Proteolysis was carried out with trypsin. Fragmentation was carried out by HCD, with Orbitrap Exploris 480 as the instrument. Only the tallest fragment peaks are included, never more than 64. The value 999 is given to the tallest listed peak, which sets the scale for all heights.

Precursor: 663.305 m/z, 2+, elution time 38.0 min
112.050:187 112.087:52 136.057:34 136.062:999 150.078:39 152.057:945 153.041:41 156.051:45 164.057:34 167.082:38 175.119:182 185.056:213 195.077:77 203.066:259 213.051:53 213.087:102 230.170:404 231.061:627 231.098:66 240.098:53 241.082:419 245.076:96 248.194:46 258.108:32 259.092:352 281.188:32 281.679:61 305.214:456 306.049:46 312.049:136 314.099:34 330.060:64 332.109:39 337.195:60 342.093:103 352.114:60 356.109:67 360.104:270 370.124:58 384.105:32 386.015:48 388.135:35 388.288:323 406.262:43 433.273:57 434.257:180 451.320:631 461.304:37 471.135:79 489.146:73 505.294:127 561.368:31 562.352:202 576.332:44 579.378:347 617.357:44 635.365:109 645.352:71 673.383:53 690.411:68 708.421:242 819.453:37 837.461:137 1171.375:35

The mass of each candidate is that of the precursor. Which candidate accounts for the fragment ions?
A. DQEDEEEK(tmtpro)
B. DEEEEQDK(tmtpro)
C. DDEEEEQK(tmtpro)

It's C: DDEEEEQK(tmtpro).

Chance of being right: 99%
Peaks accounted for:
- 203.07: a2
- 213.05: b2-H2O
- 231.06: b2
- 305.21: whole tag
- 332.11: a3
- 342.09: b3-H2O
- 360.10: b3
- 370.12: int. EEE-H2O
- 388.14: int. EEE
- 451.32: y1
- 471.14: b4-H2O
- 489.15: b4
- 561.37: y2-H2O
- 562.35: y2-NH3
- 579.38: y2
- 690.41: y3-H2O
- 708.42: y3
- 819.45: y4-H2O
- 837.46: y4